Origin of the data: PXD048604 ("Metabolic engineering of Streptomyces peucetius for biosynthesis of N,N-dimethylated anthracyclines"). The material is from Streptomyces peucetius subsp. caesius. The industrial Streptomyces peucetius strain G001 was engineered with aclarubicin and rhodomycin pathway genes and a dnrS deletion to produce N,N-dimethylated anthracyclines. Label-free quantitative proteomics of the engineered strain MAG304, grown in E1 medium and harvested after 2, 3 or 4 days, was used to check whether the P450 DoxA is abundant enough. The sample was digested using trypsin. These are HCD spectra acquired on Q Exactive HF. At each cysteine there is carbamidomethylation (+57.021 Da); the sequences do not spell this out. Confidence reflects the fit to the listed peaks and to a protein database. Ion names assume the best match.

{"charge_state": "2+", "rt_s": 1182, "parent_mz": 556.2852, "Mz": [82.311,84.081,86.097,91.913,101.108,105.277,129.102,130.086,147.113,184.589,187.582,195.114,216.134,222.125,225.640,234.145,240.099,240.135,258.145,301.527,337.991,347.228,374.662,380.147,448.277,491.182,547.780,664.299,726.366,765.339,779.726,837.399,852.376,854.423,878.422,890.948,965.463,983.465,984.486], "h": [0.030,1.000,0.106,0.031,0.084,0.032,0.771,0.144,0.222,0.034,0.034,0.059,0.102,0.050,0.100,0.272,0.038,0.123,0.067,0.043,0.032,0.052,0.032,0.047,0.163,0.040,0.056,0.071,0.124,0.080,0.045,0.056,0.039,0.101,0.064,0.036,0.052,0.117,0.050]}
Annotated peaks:
- 84.081: K-NH3 immonium
- 86.097: L/I immonium
- 101.108: a1
- 129.102: y1-H2O
- 130.086: y1-NH3
- 147.113: y1
- 216.134: y2-H2O
- 234.145: y2
- 240.135: b2-H2O
- 258.145: b2
- 347.228: y3
- 374.662: b6-NH3²⁺
- 380.147: internal YDT
- 448.277: y4
- 664.299: b5
- 726.366: y6
- 765.339: b6
- 837.399: y7-NH3
- 854.423: y7
- 878.422: b7
- 965.463: b8
- 983.465: y8
Sequence: KEQYDTLSK [0.99]
Chemical formula: C48H78N12O18 | Share of listed intensity explained: 84% | Bonds covered: 7 of 8 | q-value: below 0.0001 | Organism: Streptomyces peucetius